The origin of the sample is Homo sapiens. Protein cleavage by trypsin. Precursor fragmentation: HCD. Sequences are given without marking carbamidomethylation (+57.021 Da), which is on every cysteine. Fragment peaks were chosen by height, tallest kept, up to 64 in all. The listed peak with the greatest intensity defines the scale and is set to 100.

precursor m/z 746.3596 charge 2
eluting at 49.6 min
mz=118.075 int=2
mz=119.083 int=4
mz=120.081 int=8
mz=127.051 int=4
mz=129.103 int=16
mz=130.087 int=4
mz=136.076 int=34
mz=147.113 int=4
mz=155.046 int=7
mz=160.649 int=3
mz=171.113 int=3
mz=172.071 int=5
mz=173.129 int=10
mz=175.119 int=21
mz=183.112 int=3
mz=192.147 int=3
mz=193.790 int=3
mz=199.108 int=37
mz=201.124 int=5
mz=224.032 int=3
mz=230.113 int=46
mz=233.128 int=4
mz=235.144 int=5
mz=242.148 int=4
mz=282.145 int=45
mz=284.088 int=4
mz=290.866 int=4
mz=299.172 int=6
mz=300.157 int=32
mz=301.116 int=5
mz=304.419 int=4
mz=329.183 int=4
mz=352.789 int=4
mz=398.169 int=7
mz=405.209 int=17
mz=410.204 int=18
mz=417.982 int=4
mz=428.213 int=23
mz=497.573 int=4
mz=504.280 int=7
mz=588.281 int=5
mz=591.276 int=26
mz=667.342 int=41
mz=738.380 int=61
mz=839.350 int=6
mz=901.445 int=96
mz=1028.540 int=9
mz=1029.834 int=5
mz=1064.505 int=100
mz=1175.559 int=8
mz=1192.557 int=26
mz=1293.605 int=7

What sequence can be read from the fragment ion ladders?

The uncharged mass of the precursor at m/z 746.3596 (2+) is 1490.705 Da.

y ions, from the C-terminus, starting at water plus a proton (19.018):
y1 175.119: +156.101 = R
y3 405.209: +230.090 = tentatively E + T, or M + V, order unknown
y4 504.280: +99.071 = V
y5 667.342: +163.062 = Y
y6 738.380: +71.038 = A
y7 901.445: +163.065 = Y
y8 1064.505: +163.060 = Y
y9 1192.557: +128.052 = Q
y10 1293.605: +101.048 = T
Whole peptide (MH+) minus the last y ion: 198.11 = tentatively P + T, order unknown

Beginning at a proton (1.007), read the b ions from the N-terminus:
b2 199.108: +198.101 = tentatively P + T, order unknown
b3 300.157: +101.049 = T
b4 428.213: +128.056 = Q
b5 591.276: +163.063 = Y

Putting the steps together: {198.101}TQYYAYV{230.090}R. This is not a full sequence.

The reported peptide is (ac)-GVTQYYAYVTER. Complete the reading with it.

198.101: (ac)-GV, 198.100 by calculation
230.090: TE, 230.090 by calculation
Calculated mass 1490.704 Da; observed 1490.705 Da.

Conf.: 99%
Interpreted peaks:
175.119 → y1
405.209 → y3
504.280 → y4
667.342 → y5
738.380 → y6
901.445 → y7
1064.505 → y8
1192.557 → y9
1293.605 → y10
199.108 → b2
300.157 → b3
428.213 → b4
591.276 → b5
588.281 → y9-NH3++
282.145 → b3-H2O
410.204 → b4-H2O
171.113 → a2
173.129 → internal VT-CO
183.112 → internal VT-H2O
201.124 → internal VT
230.113 → internal TQ
329.183 → internal VTQ
398.169 → internal YYA
136.076 → Y immonium